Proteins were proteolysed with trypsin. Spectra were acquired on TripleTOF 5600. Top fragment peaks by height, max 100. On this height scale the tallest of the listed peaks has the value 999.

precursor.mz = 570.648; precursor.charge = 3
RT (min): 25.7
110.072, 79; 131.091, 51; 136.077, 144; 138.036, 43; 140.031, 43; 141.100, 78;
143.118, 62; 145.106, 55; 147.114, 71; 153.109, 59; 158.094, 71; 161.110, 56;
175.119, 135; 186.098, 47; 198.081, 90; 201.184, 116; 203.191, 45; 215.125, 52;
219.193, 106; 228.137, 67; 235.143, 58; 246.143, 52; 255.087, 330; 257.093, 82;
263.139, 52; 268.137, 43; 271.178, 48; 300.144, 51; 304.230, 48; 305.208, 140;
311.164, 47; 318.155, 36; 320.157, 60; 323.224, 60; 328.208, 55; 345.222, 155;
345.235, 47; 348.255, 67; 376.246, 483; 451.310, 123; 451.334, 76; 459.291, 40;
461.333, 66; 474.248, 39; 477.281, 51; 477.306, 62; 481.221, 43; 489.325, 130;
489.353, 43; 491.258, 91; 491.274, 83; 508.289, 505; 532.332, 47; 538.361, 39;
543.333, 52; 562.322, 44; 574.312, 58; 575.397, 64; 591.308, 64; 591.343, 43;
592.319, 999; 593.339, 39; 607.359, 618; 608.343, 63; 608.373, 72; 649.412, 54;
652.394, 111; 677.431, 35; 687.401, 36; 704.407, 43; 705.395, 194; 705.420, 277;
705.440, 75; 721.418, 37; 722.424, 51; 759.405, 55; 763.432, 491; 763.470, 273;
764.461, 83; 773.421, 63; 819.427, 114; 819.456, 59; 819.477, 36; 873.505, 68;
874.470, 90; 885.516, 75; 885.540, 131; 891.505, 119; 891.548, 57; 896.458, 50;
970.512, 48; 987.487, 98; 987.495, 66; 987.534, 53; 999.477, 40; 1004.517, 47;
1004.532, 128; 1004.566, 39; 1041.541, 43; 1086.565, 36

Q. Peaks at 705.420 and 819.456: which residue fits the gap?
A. The two peaks differ by 114.036; this matches asparagine (N), residue mass 114.043.

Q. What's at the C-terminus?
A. Arginine (R)

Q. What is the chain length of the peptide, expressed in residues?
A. 13 residues long.

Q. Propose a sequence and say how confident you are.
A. (itraq8)-ATDLNQGVVYGLR (confidence 99%)

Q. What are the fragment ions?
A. 175.119 [y1], 345.222 [y3], 508.289 [y4], 607.359 [y5], 763.432 [y7], 891.505 [y8], 376.246 [b1], 477.306 [b2], 592.319 [b3], 705.420 [b4], 819.456 [b5], 1004.532 [b7], 158.094 [y1-17], 271.178 [y2-17], 491.258 [y4-17], 874.470 [y8-17], 459.291 [b2-18], 574.312 [b3-18], 687.401 [b4-18], 987.495 [b7-17], 1086.565 [b8-17], 348.255 [a1], 235.143 [int VY-28], 263.139 [int VY], 136.077 [immonium Y]

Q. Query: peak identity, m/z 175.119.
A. m/z 175.119 corresponds to y1, i.e. the last residue (R), charge 1+.

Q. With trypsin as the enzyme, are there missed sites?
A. Zero missed sites.